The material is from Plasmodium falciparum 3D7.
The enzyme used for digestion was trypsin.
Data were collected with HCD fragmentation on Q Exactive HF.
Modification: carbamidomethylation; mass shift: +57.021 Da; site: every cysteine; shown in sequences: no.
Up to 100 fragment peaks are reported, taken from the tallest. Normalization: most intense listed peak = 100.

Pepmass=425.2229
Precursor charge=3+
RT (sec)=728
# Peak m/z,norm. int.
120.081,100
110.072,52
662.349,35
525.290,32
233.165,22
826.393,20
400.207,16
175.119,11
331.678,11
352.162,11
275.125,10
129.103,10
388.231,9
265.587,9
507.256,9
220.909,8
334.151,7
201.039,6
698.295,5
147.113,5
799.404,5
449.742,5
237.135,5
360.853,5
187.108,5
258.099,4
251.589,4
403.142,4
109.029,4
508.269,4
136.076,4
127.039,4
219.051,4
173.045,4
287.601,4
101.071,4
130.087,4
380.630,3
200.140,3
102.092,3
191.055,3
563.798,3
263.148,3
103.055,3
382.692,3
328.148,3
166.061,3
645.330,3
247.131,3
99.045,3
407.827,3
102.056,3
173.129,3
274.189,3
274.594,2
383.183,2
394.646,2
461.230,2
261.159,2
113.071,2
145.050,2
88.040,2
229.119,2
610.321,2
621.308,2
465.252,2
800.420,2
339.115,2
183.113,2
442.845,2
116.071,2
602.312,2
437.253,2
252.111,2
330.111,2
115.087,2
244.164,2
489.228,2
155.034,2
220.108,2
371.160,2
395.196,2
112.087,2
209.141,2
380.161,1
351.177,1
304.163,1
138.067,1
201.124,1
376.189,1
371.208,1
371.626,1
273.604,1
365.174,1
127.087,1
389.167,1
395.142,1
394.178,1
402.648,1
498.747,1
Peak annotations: 175.119 = y_1+, 274.189 = y_2+, 388.231 = y_3+, 525.290 = y_4+, 263.148 = y_4++, 662.349 = y_5+, 331.678 = y_5++, 799.404 = y_6+, 400.207 = y_6++, 449.742 = y_7++, 507.256 = y_8++, 563.798 = y_9++, 261.159 = b_2+, 376.189 = b_3+, 371.208 = y_3-NH3+, 498.747 = y_8-NH3++, 233.165 = a_2+, 201.124 = internal ID-CO, 209.141 = internal VH-CO, 229.119 = internal ID, 237.135 = internal VH, 247.131 = internal HH-CO, 252.111 = internal HN, 275.125 = internal HH, 351.177 = internal HNV, 352.162 = internal DVH, 389.167 = internal HHN, 88.040 = immonium D, 110.072 = immonium H, 112.087 = immonium R-NH3, 120.081 = immonium F
Best hit: FIDVHHHNVR (prob. 0.99)
PTMs: none | Formula: C57H84N20O14 | Calculated monoisotopic mass: 1272.6476 Da | Precursor mass error: -0.6 ppm | Explained intensity: 62% | Bonds covered: 9 of 9 | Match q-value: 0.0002 | Measured neutral mass: 1272.647 Da | Residues the ladder does not order: none